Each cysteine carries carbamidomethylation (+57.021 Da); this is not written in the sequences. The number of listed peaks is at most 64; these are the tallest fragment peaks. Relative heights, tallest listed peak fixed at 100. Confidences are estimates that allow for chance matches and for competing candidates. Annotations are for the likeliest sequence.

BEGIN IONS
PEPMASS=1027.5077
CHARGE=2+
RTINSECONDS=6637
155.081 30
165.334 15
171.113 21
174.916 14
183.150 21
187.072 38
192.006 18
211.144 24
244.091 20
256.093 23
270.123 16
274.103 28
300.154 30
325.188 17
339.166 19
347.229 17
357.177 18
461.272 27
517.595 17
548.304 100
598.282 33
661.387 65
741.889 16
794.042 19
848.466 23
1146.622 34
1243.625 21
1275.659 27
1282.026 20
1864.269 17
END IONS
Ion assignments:
y3: 347.229
y4: 461.272
y5: 548.304
y6: 661.387
y10: 1146.622
y11: 1275.659
b2-H2O: 155.081
b7-H2O: 598.282
internal-GL: 171.113
internal-GE: 187.072
internal-GEG: 244.091
internal-SGE-H2O: 256.093
internal-SGE: 274.103
internal-EGL: 300.154
internal-GEGL: 357.177
Top hit: ATSGEGLYEGLEWLSNSLK (good, 90%)
Chemical formula: C91H140N22O32; Matched intensity: 65%; Bonds covered: 6 of 18; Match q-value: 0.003; From protein: ADP-ribosylation factor 1 (ARF1, P11076); Location: 160-178; Measured neutral mass: 2053.001 Da; Cleavage: one end was not made by the enzyme; Stretches of unproven order: A1-Y8, G10-W13, S17-K19

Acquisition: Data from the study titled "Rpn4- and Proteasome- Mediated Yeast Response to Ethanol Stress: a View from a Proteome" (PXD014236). The sample was taken from Saccharomyces cerevisiae. The sample: medium: YPD. Digestion was done with trypsin. Run on Q Exactive HF.